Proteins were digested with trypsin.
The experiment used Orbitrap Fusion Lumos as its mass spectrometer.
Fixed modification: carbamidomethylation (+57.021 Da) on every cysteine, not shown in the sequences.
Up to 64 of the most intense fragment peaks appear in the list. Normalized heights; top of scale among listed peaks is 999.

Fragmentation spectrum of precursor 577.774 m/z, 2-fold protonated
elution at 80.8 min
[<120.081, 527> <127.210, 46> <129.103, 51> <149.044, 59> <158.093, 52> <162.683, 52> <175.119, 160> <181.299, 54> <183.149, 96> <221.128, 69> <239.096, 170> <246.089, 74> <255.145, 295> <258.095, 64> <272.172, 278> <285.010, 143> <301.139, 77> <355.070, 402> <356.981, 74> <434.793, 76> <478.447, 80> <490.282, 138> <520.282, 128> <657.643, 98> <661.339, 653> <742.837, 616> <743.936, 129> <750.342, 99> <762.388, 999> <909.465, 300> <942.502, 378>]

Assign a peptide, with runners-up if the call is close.
GGMFTGNFAPR [99%]

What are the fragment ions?
120.08,imm. F
158.09,y1-NH3
175.12,y1
246.09,b3
255.15,y2-NH3
272.17,y2
490.28,y4
661.34,y6
762.39,y7
909.47,y8

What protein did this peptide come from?
Secreted protein (CKM354_000903400, A0A9P3FFX9, Cercospora kikuchii), residues 48 to 58.